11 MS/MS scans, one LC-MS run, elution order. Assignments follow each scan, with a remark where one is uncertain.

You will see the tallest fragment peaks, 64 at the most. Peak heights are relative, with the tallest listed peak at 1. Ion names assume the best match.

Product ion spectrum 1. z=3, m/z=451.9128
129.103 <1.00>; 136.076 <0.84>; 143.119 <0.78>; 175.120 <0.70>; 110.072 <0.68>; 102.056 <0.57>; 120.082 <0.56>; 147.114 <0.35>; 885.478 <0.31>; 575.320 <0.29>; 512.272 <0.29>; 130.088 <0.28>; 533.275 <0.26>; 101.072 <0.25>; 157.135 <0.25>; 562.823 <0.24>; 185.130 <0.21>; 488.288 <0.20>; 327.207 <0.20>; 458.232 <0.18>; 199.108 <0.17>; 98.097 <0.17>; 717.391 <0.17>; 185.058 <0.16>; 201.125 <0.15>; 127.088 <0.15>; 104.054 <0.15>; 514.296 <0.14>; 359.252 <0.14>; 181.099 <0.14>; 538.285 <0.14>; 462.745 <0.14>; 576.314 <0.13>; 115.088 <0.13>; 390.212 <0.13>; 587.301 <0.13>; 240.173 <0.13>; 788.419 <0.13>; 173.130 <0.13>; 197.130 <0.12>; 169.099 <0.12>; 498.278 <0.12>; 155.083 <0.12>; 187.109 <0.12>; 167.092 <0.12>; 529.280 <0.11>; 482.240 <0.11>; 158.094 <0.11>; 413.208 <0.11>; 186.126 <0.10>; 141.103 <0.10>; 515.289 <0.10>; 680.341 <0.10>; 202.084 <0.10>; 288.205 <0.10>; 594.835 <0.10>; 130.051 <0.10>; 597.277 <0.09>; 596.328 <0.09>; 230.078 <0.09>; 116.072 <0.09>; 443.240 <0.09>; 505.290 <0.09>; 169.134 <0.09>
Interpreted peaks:
ion	m/z
immonium E	102.056
y1-NH3+	158.094
y1+	175.120
a2+	202.084
b2+	230.078
y2+	288.205
b7++	390.212
y8++	443.240
y4+	488.288
y9-H2O++	505.290
y9++	514.296
y10++	562.823
y5+	575.320
b6+	680.341
y7+	788.419
y8+	885.478
Putative peptide: DNPK[Methyl]PNVSEALR
Certainty: 90%

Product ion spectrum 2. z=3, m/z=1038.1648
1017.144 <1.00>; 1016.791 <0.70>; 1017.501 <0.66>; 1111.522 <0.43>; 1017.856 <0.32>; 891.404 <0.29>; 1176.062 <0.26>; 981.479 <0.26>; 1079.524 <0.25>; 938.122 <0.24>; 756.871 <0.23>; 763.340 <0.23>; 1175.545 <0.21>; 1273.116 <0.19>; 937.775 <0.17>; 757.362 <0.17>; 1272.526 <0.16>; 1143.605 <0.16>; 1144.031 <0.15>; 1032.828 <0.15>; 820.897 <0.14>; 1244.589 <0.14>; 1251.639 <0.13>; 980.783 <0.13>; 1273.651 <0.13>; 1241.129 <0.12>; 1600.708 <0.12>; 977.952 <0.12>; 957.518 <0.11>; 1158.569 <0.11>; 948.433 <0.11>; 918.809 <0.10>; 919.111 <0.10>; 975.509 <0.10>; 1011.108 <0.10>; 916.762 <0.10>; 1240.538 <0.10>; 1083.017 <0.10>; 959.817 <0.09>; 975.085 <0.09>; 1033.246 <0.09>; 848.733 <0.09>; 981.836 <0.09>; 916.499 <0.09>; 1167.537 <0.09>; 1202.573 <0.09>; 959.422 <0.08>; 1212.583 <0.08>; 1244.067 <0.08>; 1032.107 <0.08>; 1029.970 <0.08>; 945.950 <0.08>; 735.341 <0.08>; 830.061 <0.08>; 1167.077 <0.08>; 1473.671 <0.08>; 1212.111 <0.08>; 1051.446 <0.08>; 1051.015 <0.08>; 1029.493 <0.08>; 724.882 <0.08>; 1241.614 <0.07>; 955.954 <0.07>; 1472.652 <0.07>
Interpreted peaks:
ion	m/z
a8+	735.341
y15++	756.871
b8+	763.340
y17++	820.897
b9+	891.404
b10+	948.433
y20++	977.952
y22++	1083.017
y23++	1111.522
b12+	1158.569
y24++	1175.545
b15+	1472.652
b17+	1600.708
Putative peptide: GDEGPIGHQGPIGQEGAP[Oxidation]GRP[Oxidation]GSP[Oxidation]GLP[Oxidation]GMP[Oxidation]GR
Certainty: 15%
Also possible: GDEGPIGHQGPIGQEGAPGRP[Oxidation]GSP[Oxidation]GLP[Oxidation]GM[Oxidation]P[Oxidation]GR, probability 10%
Same sequence; the site is what is uncertain.

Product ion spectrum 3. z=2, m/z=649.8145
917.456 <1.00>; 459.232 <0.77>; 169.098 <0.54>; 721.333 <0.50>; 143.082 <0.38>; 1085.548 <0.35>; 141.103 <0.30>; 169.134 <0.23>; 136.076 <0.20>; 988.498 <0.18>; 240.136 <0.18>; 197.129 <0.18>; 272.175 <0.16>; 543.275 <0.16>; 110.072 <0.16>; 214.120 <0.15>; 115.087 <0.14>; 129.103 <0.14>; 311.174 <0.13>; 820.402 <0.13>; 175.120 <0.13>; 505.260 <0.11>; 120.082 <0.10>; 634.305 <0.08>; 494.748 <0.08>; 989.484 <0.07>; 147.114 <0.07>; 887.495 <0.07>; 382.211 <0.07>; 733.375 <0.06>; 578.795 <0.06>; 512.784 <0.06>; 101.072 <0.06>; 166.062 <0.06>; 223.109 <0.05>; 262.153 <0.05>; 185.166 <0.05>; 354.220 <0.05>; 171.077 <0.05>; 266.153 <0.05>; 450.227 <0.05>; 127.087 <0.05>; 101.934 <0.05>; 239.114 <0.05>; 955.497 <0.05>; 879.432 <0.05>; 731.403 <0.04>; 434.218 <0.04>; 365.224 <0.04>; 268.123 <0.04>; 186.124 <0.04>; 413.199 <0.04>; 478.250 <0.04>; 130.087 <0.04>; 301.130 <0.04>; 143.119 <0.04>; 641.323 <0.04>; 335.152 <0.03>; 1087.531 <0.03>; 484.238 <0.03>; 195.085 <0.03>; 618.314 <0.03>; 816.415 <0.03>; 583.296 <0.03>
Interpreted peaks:
ion	m/z
y1-H2O+	129.103
y1-NH3+	130.087
immonium Y	136.076
y1+	147.114
a2+	223.109
y6+	733.375
Putative peptide: YSTDVSVDE[Carbamidomethyl]VK
Certainty: 10%
Also possible: [Carbamidomethyl]-YSTDVSVDEVK, probability 10%; YSTDVSVD[Carbamidomethyl]EVK, probability 10%
Same sequence; the site is what is uncertain.

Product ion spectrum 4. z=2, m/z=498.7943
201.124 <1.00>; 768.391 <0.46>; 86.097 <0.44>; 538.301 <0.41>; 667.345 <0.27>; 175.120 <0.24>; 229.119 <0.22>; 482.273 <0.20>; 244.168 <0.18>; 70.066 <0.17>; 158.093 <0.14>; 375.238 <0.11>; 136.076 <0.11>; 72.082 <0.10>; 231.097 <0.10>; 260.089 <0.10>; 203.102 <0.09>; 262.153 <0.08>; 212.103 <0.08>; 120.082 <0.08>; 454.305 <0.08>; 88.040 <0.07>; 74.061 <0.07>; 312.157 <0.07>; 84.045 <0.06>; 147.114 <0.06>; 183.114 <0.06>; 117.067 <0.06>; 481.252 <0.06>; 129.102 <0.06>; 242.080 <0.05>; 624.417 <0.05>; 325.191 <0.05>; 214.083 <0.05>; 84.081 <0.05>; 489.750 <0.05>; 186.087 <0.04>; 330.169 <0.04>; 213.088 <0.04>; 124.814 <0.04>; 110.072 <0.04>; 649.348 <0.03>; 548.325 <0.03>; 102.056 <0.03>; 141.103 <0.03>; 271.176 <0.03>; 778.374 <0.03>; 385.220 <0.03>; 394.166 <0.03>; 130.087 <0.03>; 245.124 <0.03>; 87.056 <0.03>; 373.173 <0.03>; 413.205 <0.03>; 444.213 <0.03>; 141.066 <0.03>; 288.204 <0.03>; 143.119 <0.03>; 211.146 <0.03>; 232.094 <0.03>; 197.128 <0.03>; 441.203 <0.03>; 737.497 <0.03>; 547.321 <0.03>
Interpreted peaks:
ion	m/z
immonium P	70.066
immonium V	72.082
immonium K-NH3	84.081
immonium L/I	86.097
immonium D	88.040
a1+	117.067
y1-H2O+	129.102
y1-NH3+	130.087
y1+	147.114
a2+	232.094
b2-H2O+	242.080
y2+	244.168
b2+	260.089
b3+	373.173
b4+	444.213
y4+	454.305
y6+	624.417
y7+	737.497
Putative peptide: [Carbamidomethyl]-SDIAVPIPK
Certainty: 60%
Also possible: SD[Carbamidomethyl]IAVPIPK, probability 10%
Same sequence; the site is what is uncertain.

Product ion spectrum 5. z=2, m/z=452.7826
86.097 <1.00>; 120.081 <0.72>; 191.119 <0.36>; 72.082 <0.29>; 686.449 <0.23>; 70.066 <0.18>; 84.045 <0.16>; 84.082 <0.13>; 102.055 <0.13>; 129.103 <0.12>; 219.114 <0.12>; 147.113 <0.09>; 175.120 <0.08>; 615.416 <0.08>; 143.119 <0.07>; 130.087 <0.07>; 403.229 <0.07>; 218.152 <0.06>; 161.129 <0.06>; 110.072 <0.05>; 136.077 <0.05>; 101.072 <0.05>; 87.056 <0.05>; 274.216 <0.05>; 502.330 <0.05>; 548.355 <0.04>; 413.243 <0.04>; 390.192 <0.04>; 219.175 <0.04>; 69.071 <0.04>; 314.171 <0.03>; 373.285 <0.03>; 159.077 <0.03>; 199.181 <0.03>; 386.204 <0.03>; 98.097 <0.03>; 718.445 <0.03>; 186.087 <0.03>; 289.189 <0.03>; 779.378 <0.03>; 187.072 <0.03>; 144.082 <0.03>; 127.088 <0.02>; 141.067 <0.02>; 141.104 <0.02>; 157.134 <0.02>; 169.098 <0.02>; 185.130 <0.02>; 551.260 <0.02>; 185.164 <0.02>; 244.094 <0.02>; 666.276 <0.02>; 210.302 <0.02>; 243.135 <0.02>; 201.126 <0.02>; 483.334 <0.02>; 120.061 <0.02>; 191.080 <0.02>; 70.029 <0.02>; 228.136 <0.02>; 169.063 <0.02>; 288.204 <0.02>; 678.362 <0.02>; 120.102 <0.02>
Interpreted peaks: none made
Putative peptide: no peptide assigned

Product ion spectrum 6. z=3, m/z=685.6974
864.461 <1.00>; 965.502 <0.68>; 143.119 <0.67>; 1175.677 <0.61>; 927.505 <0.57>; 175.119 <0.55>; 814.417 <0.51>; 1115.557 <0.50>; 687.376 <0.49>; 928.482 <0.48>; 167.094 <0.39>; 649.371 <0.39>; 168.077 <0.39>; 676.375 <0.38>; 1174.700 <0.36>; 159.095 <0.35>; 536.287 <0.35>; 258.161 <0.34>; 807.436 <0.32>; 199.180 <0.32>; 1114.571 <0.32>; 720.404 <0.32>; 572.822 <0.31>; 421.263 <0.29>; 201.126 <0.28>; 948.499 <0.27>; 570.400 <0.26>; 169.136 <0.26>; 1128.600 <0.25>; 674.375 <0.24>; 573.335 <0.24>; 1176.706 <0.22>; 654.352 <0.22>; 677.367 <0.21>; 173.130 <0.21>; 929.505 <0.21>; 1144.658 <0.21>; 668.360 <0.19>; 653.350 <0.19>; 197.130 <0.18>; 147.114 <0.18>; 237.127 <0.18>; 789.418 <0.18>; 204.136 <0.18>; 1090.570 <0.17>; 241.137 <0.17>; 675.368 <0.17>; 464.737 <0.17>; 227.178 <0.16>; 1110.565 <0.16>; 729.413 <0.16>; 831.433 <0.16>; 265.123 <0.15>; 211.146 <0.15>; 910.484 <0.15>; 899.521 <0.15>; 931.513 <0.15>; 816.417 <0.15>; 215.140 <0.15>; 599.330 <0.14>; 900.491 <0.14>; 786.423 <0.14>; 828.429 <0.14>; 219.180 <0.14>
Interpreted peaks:
ion	m/z
y1+	175.119
y3+	421.263
y4+	536.287
b5+	599.330
y5+	649.371
y6+	720.404
a8+	786.423
y7-H2O+	789.418
y7+	807.436
b8+	814.417
y8+	864.461
b9-NH3+	910.484
b9+	927.505
y9-NH3+	948.499
y9+	965.502
b10+	1090.570
y10-H2O+	1110.565
Putative peptide: MK[Methyl]PLDGSALYTGSALDFVR
Certainty: 65%
Also possible: MKPLD[Methyl]GSALYTGSALDFVR, probability 20%
Same sequence; the site is what is uncertain.

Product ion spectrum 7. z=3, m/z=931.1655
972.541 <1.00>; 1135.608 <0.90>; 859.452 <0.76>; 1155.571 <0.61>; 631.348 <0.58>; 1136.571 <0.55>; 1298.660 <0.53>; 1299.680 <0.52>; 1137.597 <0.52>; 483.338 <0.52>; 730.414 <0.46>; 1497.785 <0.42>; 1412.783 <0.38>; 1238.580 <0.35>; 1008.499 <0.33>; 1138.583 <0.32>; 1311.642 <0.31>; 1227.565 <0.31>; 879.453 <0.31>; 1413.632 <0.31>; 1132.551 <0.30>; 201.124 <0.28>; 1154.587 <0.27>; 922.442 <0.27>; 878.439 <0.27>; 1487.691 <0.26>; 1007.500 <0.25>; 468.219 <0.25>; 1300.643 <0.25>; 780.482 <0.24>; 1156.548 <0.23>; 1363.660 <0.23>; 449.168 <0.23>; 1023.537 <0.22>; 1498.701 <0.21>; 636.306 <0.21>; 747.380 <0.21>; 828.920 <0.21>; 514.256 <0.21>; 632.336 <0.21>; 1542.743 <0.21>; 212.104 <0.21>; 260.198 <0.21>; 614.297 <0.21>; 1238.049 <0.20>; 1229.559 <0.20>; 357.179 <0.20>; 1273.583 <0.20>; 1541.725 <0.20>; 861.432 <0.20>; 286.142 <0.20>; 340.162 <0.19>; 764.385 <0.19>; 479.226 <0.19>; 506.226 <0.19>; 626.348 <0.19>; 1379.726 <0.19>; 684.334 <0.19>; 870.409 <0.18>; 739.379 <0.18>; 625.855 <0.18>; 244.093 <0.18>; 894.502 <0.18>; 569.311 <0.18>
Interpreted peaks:
ion	m/z
ENL internal	357.179
b4+	483.338
b10++	569.311
b11++	625.855
y5+	631.348
y6+	730.414
b7+	780.482
b14++	828.920
y7+	859.452
y8+	972.541
y9+	1135.608
y10+	1298.660
b12+	1379.726
y12+	1541.725
Putative peptide: LK[Methyl]NIPTVNENLENYYLEVNQLEK
Certainty: 75%
Also possible: LKNIPTVNE[Methyl]NLENYYLEVNQLEK, probability 5%
Same sequence; the site is what is uncertain.

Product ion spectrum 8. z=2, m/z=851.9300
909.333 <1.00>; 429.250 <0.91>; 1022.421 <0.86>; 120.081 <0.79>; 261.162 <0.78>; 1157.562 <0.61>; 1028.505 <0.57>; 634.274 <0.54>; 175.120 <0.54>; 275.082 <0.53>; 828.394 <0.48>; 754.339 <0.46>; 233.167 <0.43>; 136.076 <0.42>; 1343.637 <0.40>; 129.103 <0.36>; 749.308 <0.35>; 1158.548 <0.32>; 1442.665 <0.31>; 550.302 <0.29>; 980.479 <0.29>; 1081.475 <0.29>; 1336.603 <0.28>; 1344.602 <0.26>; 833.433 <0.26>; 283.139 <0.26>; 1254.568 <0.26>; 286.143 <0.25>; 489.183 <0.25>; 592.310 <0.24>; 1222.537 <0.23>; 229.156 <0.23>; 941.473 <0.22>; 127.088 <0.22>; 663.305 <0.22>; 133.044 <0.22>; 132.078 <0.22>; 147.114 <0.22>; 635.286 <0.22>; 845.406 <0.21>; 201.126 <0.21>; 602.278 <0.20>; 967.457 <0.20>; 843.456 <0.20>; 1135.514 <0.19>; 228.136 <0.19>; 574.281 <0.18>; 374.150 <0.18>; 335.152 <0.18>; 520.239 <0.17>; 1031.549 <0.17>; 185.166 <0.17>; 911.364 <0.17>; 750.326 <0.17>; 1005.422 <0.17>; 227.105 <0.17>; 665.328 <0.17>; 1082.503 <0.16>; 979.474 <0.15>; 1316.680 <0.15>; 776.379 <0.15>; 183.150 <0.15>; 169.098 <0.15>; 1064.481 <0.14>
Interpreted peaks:
ion	m/z
immonium F	120.081
immonium Y	136.076
y1+	175.120
a2+	233.167
b2+	261.162
y4+	550.302
y10-H2O++	663.305
y5+	665.328
y6+	828.394
y7+	941.473
y8+	1028.505
b9-H2O+	1135.514
y9+	1157.562
y10+	1343.637
y11+	1442.665
Putative peptide: IFVE[Carbamidomethyl]ESIYDEFVR
Certainty: 75%

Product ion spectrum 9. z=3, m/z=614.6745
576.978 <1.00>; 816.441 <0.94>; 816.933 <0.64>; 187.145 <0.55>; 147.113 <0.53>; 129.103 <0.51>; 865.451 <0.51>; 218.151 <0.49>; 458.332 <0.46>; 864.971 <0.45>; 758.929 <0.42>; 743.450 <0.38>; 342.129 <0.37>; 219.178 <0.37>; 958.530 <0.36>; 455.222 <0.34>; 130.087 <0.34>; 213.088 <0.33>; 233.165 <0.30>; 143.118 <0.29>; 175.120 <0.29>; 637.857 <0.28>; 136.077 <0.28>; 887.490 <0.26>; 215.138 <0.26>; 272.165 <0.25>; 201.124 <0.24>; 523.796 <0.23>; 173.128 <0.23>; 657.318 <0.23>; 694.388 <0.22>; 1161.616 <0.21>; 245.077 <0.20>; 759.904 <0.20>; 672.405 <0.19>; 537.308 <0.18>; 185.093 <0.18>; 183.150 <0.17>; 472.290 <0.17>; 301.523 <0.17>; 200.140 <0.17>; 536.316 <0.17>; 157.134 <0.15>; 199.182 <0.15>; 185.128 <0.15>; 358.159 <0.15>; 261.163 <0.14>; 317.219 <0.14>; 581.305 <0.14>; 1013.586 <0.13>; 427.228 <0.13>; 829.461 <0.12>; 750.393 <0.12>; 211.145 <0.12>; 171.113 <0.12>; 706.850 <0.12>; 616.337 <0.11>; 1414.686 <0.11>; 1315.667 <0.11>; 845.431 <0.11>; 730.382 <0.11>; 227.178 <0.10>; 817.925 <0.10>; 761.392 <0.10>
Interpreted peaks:
ion	m/z
y1-H2O+	129.103
y1-NH3+	130.087
y1+	147.113
a2+	183.150
y2-H2O+	200.140
y2-NH3+	201.124
b2+	211.145
y2+	218.151
y3+	317.219
PDE internal	342.129
DEI internal	358.159
b4+	455.222
y9++	523.796
y15+++	576.978
y10++	581.305
y11++	637.857
y12++	694.388
y13-NH3++	750.393
y13++	758.929
y14++	816.441
y15++	864.971
y10+	1161.616
Putative peptide: IPDEIIDMVK[Methyl]EEVVAK
Certainty: 45%
Also possible: IPDEIIDMVKE[Methyl]EVVAK, probability 15%; IPDEIIDMVKEE[Methyl]VVAK, probability 15%
Same sequence; the site is what is uncertain.

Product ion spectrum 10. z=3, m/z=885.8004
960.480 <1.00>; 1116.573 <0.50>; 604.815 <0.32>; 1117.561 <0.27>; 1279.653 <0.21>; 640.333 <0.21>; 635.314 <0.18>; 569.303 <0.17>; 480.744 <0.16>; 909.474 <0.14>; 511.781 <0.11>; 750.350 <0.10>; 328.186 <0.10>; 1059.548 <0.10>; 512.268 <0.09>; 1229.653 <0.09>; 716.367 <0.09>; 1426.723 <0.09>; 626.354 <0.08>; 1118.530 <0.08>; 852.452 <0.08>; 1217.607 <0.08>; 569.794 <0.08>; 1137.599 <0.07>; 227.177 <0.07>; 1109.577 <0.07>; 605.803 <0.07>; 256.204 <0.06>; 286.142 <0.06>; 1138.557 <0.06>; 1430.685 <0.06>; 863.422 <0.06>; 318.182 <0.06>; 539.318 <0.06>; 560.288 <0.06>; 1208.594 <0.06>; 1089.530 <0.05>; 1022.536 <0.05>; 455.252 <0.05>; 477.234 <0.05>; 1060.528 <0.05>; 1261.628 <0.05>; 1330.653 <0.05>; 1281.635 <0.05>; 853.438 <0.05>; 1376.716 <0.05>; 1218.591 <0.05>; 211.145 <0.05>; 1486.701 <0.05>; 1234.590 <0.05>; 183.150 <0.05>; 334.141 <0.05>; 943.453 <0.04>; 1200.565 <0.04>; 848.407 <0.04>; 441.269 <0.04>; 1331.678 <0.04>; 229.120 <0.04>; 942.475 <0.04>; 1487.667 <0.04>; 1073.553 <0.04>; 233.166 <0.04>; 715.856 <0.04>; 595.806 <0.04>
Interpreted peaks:
ion	m/z
a2+	183.150
b2+	211.145
LD internal	229.120
TSP internal	286.142
FIG internal	318.182
y4+	477.234
y9++	480.744
b5+	539.318
b6+	626.354
y6+	635.314
y14-NH3++	715.856
y7+	750.350
b8+	852.452
y8+	863.422
b9+	909.474
y9-H2O+	942.475
y9-NH3+	943.453
y9+	960.480
b10+	1022.536
y10+	1059.548
y11+	1116.573
b11+	1137.599
y12+	1229.653
b13-H2O+	1261.628
b13+	1279.653
y13+	1376.716
b14+	1426.723
Putative peptide: LPVQTSPEGLDAAFIGVPLDTGTSNR
Certainty: 98%

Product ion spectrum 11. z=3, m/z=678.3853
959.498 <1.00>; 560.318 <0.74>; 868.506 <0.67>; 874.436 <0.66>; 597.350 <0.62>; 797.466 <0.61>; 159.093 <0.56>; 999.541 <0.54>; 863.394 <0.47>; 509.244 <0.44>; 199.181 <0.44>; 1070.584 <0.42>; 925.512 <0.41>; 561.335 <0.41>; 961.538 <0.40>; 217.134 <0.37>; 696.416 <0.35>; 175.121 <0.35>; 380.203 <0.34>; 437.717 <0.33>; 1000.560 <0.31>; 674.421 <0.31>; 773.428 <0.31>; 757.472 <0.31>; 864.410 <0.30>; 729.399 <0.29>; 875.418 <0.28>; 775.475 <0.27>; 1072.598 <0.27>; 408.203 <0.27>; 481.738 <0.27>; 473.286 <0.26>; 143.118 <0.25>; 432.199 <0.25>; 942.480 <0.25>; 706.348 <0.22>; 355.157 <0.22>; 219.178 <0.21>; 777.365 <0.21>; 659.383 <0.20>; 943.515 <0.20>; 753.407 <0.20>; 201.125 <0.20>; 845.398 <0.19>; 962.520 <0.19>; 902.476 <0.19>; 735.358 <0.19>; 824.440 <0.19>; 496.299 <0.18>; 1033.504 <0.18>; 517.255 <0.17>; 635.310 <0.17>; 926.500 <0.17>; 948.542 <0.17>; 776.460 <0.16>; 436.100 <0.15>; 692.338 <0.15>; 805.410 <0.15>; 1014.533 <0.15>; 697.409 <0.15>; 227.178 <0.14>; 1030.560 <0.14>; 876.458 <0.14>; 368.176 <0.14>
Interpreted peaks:
ion	m/z
immonium W	159.093
y1+	175.121
y4+	473.286
y5+	560.318
b5+	561.335
y6+	659.383
b6+	674.421
b7-H2O+	757.472
y7+	773.428
b7+	775.475
y8+	902.476
y9-NH3+	942.480
y9+	959.498
b8+	961.538
Putative peptide: SK[Methyl]FALITWIGENVSGLQR
Certainty: 85%

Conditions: Source organism: Homo sapiens. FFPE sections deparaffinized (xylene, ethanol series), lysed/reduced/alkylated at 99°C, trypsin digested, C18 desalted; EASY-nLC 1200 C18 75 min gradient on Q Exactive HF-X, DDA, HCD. Digest: trypsin. Fragmented by HCD.